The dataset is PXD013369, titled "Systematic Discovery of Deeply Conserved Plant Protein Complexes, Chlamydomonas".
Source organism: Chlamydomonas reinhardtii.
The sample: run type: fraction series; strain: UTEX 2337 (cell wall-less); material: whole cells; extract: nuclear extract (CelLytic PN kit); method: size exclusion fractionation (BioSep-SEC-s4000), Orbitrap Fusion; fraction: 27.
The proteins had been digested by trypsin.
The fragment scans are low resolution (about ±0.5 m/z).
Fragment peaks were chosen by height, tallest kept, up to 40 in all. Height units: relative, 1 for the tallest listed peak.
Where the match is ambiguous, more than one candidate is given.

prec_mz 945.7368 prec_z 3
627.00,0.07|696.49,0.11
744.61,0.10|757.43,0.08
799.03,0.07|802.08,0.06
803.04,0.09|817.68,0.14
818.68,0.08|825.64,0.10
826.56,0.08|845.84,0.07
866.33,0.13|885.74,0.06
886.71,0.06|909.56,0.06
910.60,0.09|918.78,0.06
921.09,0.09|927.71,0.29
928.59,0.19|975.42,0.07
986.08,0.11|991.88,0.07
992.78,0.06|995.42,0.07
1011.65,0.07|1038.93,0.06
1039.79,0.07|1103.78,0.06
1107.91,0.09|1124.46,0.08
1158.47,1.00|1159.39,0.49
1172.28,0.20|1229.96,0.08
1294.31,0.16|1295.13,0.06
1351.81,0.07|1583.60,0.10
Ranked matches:
1. KAVAQVVEWLQSQEDEEDEEDEDD, confident
PTMs: none; Theoretical neutral mass: 2834.1890 Da; Error: -0.2 ppm; Intensity explained: 30%; Cleavages seen: 13 of 23; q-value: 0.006; Protein match: eIF5Bbm (EIF5Bbp, D5LAU2); Protein positions: 443-466; Organism: Chlamydomonas reinhardtii; Observed mass: 2834.189 Da; Specificity: one end was not made by the enzyme
Assigned peaks: 1172.28 [b20 2+]; 1294.31 [b22 2+]; 866.33 [y7]; 696.49 [b7]; 825.64 [b8]; 1583.60 [y13]; 921.09 [b16 2+]; 1107.91 [b19 2+]; 1229.96 [b21 2+]; 1124.46 [y9]; 627.00 [b11 2+]; 799.03 [b14 2+]; 995.42 [y8]; 1011.65 [b9]; 1351.81 [b23 2+]